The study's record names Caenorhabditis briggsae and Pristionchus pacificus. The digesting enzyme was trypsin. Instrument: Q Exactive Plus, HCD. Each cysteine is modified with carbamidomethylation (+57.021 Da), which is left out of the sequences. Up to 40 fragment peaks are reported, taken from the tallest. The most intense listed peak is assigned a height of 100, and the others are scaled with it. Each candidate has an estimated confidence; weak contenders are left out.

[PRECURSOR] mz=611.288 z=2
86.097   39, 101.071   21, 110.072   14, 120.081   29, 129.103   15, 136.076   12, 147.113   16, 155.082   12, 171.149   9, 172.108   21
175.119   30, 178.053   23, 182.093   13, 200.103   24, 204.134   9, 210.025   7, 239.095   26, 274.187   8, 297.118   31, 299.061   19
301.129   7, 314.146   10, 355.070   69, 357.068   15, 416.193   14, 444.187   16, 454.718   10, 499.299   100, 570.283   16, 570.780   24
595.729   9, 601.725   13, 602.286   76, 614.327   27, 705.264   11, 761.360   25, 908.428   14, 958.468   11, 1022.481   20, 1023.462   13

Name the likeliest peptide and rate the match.
QANFM[+15.9949]DPQVR (prob. 99%)

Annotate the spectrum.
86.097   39 ?, 101.071   21 a1, 110.072   14 ?, 120.081   29 imm(F), 129.103   15 ?, 136.076   12 ?, 147.113   16 ?, 155.082   12 ?, 171.149   9 ?, 172.108   21 a2
175.119   30 y1, 178.053   23 ?, 182.093   13 b2-H2O, 200.103   24 b2, 204.134   9 ?, 210.025   7 ?, 239.095   26 ?, 274.187   8 y2, 297.118   31 b3-NH3, 299.061   19 ?
301.129   7 ?, 314.146   10 b3, 355.070   69 ?, 357.068   15 ?, 416.193   14 ?, 444.187   16 b4-NH3, 454.718   10 y7++, 499.299   100 y4, 570.283   16 ?, 570.780   24 ?
595.729   9 ?, 601.725   13 ?, 602.286   76 precursor-H2O++, 614.327   27 y5, 705.264   11 b6-H2O, 761.360   25 y6, 908.428   14 y7, 958.468   11 y8-CH4SO, 1022.481   20 y8, 1023.462   13 ?

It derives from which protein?
Fatty acid synthase (fasn-1, A8XFD1, Caenorhabditis briggsae), residues 194 to 203 (other genes whose proteins hold it: 3).

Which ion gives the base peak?
The peak at m/z 499.299 is the ion y4, which here means the last 4 residues (PQVR), charge 1+.

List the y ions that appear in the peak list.
y1, y2, y4, y5, y6, y7 and y8.